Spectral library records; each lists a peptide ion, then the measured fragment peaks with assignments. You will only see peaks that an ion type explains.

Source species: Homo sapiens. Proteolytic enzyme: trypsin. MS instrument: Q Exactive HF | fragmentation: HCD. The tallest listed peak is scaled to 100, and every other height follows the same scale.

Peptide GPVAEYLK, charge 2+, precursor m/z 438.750
127.087   94 = a2 / 129.103   66 = y1-H2O / 130.087   38 = y1-NH3 / 136.076   38 = imm. Y / 147.113   68 = y1 / 155.082   100 = b2 / 226.156   12 = a3 / 254.150   10 = b3
260.198   26 = y2 / 300.156   13 = VAE internal / 364.151   29 = AEY internal / 410.236   12 = y7^2 / 423.264   24 = y3 / 463.219   12 = VAEY internal / 552.306   13 = y4 / 623.342   77 = y5
722.412   57 = y6
Confidence in the match: confident, 99%

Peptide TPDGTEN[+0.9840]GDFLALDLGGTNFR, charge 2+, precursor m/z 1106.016
120.082   22 = imm. F / 171.114   29 = a2 / 175.120   29 = y1 / 199.109   17 = b2 / 213.088   25 = PD internal / 270.111   18 = PDG internal / 296.127   14 = b3-H2O / 314.135   29 = b3
322.191   10 = y2 / 346.126   25 = TEN[+0.9840] internal / 353.148   21 = b4-H2O / 371.157   29 = b4 / 436.239   12 = y3 / 454.197   26 = b5-H2O / 472.205   15 = b5 / 500.203   12 = PDGTE internal
583.238   29 = b6-H2O / 594.302   27 = y5 / 601.252   29 = b6 / 615.232   13 = PDGTEN[+0.9840] internal / 651.322   66 = y6 / 716.275   36 = b7 / 764.407   100 = y7 / 870.322   9 = b9-H2O
879.438   71 = y8 / 888.330   22 = b9 / 992.520   57 = y9 / 1046.512   14 = y10-NH3 / 1055.500   18 = y20^2 / 1063.558   92 = y10 / 1097.016   14 = parent-H2O^2 / 1097.522   31 = parent-NH3^2
1176.643   40 = y11 / 1323.717   39 = y12 / 1438.742   21 = y13 / 1495.768   49 = y14 / 1610.799   72 = y15 / 1739.832   23 = y16 / 2012.921   10 = y19
Confidence in the match: confident, 99%